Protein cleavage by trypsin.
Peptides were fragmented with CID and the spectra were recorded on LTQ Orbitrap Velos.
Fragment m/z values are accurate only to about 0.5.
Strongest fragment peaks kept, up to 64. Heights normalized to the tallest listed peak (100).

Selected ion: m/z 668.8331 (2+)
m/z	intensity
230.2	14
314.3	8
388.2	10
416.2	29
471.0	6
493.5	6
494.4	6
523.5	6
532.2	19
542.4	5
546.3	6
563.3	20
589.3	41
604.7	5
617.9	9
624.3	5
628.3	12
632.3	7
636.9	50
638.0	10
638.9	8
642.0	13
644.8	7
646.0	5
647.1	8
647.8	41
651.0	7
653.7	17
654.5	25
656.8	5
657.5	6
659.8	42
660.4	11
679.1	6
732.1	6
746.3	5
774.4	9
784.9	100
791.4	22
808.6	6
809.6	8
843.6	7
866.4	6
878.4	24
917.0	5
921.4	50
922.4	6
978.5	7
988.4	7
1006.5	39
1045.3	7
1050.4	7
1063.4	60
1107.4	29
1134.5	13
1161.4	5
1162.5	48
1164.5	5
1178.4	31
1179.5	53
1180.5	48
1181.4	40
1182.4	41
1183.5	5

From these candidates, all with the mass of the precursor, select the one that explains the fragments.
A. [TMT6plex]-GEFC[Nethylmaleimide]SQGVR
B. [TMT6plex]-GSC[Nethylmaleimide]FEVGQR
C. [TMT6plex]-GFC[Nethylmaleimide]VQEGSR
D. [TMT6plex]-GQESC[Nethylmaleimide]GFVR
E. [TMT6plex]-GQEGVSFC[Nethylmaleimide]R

Answer: A
Tally of matched b and y ions: 12 for A, 4 for B, 2 for C, 4 for D and 4 for E.

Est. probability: 99%
Matched peaks:
1063.4	b7
921.4	y7
1162.5	b8
659.8	precursor-H2O++
1006.5	b6
416.2	b2
878.4	b5
791.4	b4
563.3	b3
230.2	y4++
1134.5	a8
388.2	a2
774.4	y6
988.4	b6-H2O
978.5	a6
1050.4	y8
922.4	y7 13C
546.3	y5